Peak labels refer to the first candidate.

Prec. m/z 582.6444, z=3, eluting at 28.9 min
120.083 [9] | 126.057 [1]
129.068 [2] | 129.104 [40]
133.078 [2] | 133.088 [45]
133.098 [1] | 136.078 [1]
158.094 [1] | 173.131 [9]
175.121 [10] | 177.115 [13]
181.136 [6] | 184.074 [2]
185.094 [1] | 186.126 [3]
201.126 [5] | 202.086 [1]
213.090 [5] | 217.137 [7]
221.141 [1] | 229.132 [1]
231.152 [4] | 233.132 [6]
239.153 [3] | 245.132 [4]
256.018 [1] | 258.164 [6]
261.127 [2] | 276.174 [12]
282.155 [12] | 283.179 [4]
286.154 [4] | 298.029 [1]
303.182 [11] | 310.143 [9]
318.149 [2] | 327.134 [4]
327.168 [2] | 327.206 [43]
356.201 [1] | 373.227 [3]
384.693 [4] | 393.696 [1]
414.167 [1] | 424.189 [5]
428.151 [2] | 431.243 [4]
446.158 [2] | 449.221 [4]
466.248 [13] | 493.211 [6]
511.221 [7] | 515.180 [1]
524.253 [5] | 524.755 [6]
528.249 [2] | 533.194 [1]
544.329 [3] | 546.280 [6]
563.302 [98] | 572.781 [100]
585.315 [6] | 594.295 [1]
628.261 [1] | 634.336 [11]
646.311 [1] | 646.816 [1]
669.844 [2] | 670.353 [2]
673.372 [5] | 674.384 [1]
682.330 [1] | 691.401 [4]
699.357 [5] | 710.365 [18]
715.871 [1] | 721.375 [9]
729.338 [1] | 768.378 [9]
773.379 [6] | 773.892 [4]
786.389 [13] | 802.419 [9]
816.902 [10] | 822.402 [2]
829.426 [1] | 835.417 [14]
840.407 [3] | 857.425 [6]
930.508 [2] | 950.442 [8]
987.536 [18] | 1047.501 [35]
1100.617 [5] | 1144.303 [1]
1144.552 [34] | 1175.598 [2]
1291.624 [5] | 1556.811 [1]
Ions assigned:
175.121,y1
303.182,y3
466.248,y4
563.302,y5
282.155,y5 2+
634.336,y6
721.375,y7
835.417,y8
950.442,y9
1047.501,y10
524.253,y10 2+
1144.552,y11
572.781,y11 2+
1291.624,y12
646.311,y12 2+
710.365,y13 2+
158.094,y1-NH3
229.132,y2-NH3
286.154,y3-NH3
449.221,y4-NH3
546.280,y5-NH3
129.068,int(GA)
184.074,int(NS-H2O)
185.094,int(PD-CO)
202.086,int(NS)
213.090,int(PD)
217.137,int(FP-CO)
233.132,int(PY-CO)
245.132,int(FP)
261.127,int(PY)
276.174,int(KF)
310.143,int(PPD)
318.149,int(PYG)
327.134,int(PDN)
373.227,int(KFP)
414.167,int(PDNS)
424.189,int(PPDN)
511.221,int(PPDNS)
120.083,Imm-F
136.078,Imm-Y
524.755,y10 2+ isotope
646.816,y12 2+ isotope
Proposed peptide: (ac)-RKKFPPDNSAPYGAR [almost certain]
PTMs: acetylation on the N-terminus | Elemental formula: C78H120N24O22 | Share of listed intensity explained: 59% | Protein: Fructose-1,6-bisphosphatase 1 (FBP1, P09467) | Species: Homo sapiens | Observed mass: 1744.911 Da

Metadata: Organism: Homo sapiens. MS2 fragmentation method: HCD.